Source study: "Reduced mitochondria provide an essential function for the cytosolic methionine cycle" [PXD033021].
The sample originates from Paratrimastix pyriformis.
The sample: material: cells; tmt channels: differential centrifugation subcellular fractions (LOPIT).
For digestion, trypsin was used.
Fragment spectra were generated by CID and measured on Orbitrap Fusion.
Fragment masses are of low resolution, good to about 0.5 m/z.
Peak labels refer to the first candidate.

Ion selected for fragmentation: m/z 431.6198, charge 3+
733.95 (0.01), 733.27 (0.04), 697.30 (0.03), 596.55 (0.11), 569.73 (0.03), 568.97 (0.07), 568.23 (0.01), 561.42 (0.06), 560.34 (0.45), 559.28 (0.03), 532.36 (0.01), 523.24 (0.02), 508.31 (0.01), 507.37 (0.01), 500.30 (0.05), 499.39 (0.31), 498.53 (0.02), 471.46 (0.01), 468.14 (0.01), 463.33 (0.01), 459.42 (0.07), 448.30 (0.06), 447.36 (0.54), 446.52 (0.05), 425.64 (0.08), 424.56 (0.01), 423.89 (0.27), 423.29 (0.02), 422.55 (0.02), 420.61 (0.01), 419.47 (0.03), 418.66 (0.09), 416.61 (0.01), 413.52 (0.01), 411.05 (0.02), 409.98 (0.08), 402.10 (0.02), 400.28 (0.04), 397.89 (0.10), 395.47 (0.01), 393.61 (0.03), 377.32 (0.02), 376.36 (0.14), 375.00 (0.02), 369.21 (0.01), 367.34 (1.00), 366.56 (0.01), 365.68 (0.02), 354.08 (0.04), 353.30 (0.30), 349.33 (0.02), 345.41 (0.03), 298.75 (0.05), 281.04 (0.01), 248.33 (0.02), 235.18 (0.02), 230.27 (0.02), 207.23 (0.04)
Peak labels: {"b5^2": 367.34, "y1": 376.36, "y1+i": 377.32, "y5^2": 397.89, "b2": 400.28, "b6^2": 423.89, "y2": 447.36, "y2+i": 448.30, "b7^2": 459.42, "b3": 499.39, "b3+i": 500.30, "y3": 560.34, "y3+i": 561.42, "b4": 596.55}
Match: [TMT6plex]-GIVPHLAK[TMT6plex] - 99%
PTMs: a TMT 6/10/11-plex tag on the N-terminus and a TMT 6/10/11-plex tag on K8 | Chemical formula: C55[13C]8H107N13[15N]2O13 | Mass error: -0.5 ppm | Intensity explained: 69% | Backbone bonds with an ion: 6 of 7 | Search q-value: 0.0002 | From protein: Queuine tRNA-ribosyltransferase accessory subunit 2 (PAPYR_5317, A0ABQ8UHU0) | Position in protein: 36-43 | Measured neutral mass: 1291.838 Da | Order not shown by the fragments: G1-I2